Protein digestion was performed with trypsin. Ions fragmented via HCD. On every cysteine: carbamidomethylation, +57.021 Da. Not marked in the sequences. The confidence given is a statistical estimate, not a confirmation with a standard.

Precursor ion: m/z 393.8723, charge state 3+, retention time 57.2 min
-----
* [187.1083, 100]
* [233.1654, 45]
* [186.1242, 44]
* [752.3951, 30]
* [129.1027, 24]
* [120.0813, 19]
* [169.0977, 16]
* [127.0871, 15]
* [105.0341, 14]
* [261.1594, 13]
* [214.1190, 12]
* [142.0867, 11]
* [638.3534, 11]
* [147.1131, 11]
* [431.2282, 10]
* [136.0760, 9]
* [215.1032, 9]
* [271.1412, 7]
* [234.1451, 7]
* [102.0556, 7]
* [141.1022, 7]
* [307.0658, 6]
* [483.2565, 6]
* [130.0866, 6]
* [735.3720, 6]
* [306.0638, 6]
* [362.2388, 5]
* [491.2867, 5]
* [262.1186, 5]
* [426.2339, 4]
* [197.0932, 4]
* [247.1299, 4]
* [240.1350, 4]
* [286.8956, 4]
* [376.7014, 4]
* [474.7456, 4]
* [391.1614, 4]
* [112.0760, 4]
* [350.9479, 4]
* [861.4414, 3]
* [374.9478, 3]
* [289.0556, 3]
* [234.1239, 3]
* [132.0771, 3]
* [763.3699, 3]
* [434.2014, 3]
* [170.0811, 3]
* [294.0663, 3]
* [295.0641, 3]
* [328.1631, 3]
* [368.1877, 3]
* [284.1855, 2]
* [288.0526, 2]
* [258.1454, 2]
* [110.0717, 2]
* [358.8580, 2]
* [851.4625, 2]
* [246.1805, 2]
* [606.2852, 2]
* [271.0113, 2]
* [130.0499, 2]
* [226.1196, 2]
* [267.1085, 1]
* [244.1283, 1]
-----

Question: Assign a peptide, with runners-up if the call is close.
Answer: {"DVNVNFEKSK": "firm"}

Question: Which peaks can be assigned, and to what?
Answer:
imm. E 102.0556
imm. F 120.0813
y1-H2O 129.1027
y1-NH3 130.0866
y1 147.1131
int. VN-CO 186.1242
a2 187.1083
b2-H2O 197.0932
int. VN 214.1190
b2 215.1032
int. NF-CO 234.1239
y2 234.1451
int. EK-H2O 240.1350
int. EK 258.1454
int. NF 262.1186
int. NVN 328.1631
y3 362.2388
y6-NH3++ 368.1877
y6++ 376.7014
int. NFE 391.1614
y7++ 426.2339
y8-NH3++ 474.7456
y8++ 483.2565
y4 491.2867
y5 638.3534
y6-NH3 735.3720
y6 752.3951
y7 851.4625

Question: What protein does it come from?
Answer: Prostaglandin E synthase 3 (PTGES3, Q15185), residues 26 to 35.